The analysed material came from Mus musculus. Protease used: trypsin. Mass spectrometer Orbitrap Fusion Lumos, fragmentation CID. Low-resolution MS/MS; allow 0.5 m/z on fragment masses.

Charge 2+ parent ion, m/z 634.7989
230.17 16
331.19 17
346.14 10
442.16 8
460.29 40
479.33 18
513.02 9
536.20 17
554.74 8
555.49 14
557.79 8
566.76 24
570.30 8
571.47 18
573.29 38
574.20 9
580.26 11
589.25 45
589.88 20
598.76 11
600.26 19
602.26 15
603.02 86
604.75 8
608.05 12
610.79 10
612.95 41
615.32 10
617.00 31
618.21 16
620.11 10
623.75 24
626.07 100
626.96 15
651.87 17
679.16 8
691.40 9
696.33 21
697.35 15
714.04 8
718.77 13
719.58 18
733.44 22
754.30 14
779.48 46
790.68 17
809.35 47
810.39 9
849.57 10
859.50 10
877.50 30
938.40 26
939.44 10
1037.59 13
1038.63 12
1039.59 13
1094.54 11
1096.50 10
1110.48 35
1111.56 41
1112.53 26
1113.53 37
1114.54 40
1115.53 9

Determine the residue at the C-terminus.
R (arginine).

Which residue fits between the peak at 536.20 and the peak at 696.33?
Gap of 160.13 observed, consistent with residue mass 160.03 for cysteine (C) with carbamidomethylation.

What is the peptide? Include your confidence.
[TMT6plex]-TELC[Carbamidomethyl]GSC[Carbamidomethyl]GR (99%)

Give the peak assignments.
331.19 b1
460.29 b2
479.33 y4
536.20 y5
573.29 b3
574.20 b3 iso1
626.07 precursor-H2O++
696.33 y6
733.44 b4
809.35 y7
810.39 y7 iso1
859.50 b6-H2O
877.50 b6
938.40 y8
939.44 y8 iso1
1037.59 b7
1094.54 b8

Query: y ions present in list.
y4, y5, y6, y7 and y8.

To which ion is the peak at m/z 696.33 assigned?
Peak at m/z 696.33, assigned y6: the last 6 residues (CGSCGR), charge 1+.

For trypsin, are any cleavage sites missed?
Missed sites: 0.